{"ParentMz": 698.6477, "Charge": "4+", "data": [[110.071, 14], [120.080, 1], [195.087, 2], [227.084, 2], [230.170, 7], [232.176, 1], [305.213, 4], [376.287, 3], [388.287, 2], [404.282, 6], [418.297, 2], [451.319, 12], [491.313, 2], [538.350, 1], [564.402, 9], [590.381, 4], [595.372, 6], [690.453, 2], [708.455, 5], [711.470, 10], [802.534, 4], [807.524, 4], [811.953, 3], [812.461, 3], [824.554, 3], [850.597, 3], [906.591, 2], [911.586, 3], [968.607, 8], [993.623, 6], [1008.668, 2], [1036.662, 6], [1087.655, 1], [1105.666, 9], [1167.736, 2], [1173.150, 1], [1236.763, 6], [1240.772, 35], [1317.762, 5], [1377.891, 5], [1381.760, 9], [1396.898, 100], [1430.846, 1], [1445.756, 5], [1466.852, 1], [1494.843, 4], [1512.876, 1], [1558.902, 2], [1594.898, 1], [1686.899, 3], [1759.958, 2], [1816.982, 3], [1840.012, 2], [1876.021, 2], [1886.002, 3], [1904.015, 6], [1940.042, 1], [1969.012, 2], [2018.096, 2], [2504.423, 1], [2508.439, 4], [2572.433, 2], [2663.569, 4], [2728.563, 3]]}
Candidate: [TMTpro]-LK[TMTpro]GEM[Oxidation]M[Oxidation]DLQHGSLFLK[TMTpro]
ID confidence: 0.99
Competing matches: nothing close
Modified residues: a TMTpro tag on the N-terminus, a TMTpro tag on K2, oxidation on M5, oxidation on M6 and a TMTpro tag on K16
Chemical formula: C106[13C]21H210N24[15N]6O34S2
Calculated mass: 2790.5594 Da
Matched intensity: 33%
Neutral mass: 2790.562 Da
Order not shown by the fragments: G3-E4, M5-D7, L8-Q9
Peak annotations:
110.071  immonium H
120.080  immonium F
305.213  cleaved tag
418.297  b(1)
451.319  y(1)
564.402  y(2)
711.470  y(3)
807.524  y(4)-17
824.554  y(4)
850.597  b(2)
911.586  y(5)
968.607  y(6)
1008.668  a(4)
1036.662  b(4)
1087.655  y(7)-18
1105.666  y(7)
1381.760  b(7)-64
1445.756  b(7)
1494.843  b(8)-64
1686.899  b(9)
1759.958  b(10)-64
1816.982  b(11)-64
1904.015  b(12)-64

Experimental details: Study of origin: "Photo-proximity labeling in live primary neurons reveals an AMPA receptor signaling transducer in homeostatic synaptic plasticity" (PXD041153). This sample is of Rattus norvegicus origin. Experimental condition: material: primary neurons. Protein cleavage by trypsin. Acquired on Orbitrap Exploris 480. Peaks come from MaxQuant's processed lists, in which most multiply charged fragments are given as 1+.